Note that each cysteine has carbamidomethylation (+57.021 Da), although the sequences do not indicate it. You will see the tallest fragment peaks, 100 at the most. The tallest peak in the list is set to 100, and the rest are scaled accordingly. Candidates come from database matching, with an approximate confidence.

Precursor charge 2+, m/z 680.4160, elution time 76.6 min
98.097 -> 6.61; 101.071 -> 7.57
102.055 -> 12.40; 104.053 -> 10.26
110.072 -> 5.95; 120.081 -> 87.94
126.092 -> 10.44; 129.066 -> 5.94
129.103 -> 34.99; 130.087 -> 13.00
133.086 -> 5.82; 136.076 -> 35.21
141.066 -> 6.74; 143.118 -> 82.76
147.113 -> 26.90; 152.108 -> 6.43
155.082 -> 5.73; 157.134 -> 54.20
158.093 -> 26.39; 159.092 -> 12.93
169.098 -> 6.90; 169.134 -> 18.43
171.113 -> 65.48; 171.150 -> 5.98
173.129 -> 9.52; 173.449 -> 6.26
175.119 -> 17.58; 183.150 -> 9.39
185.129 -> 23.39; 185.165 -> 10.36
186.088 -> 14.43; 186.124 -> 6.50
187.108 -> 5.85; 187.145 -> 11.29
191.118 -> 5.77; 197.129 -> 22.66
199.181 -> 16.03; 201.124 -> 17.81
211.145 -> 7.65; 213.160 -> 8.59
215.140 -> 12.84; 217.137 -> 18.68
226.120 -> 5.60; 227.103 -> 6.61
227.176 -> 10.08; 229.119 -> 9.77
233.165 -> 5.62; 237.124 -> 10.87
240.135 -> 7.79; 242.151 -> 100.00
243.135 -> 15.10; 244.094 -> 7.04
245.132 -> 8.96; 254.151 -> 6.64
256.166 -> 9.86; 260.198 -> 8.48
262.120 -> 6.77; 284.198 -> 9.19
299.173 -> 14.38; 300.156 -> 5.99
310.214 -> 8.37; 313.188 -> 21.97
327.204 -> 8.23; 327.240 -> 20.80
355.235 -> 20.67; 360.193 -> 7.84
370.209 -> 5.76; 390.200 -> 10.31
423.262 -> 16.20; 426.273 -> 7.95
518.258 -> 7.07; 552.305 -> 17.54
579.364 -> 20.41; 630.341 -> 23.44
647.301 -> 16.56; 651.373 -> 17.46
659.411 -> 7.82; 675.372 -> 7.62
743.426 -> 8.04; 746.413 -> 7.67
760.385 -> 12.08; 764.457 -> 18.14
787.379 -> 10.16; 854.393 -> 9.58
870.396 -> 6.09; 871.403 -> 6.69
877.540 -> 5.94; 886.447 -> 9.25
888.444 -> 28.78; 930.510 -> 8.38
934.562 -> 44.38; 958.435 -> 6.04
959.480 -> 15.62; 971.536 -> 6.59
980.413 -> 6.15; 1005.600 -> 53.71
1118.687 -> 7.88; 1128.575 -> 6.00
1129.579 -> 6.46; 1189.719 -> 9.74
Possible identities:
* AVAIAGILVEYIK	0.99
Molecular formula: C65H110N14O17; Precursor mass error: +0.1 ppm; Explained intensity: 42%; Cleavages seen: 11 of 12; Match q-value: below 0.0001; Observed mass: 1358.817 Da; Residues whose order the peaks leave open: A1-V2
Labelled peaks: 102.055 -> E immonium; 129.103 -> y1-H2O; 130.087 -> y1-NH3; 136.076 -> Y immonium; 143.118 -> a2; 147.113 -> y1; 171.113 -> b2; 242.151 -> b3; 256.166 -> AIA internal; 260.198 -> y2; 284.198 -> VAI internal; 313.188 -> AIAG internal; 327.240 -> a4; 355.235 -> b4; 423.262 -> y3; 426.273 -> b5; 552.305 -> y4; 651.373 -> y5; 764.457 -> y6; 877.540 -> y7; 934.562 -> y8; 1005.600 -> y9; 1118.687 -> y10; 1189.719 -> y11

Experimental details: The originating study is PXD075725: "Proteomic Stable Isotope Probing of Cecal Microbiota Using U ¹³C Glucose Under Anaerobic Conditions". Proteomic stable isotope probing was used to identify active members of mouse cecal microbiota that assimilate carbon from glucose. Cecal microbiota were incubated anaerobically in deoxygenated M9 medium with 100% U-13C glucose, and proteins were analysed by metaproteomics to measure 13C incorporation. Sample details: organism: mouse cecal microbiota; treatment: 100% U-13C glucose labelling; medium: deoxygenated M9 medium with 0.3 g/L sodium thioglycolate; setting: anaerobic incubation. Proteolytic enzyme: trypsin. Spectra from Orbitrap Fusion Lumos, fragmentation method HCD.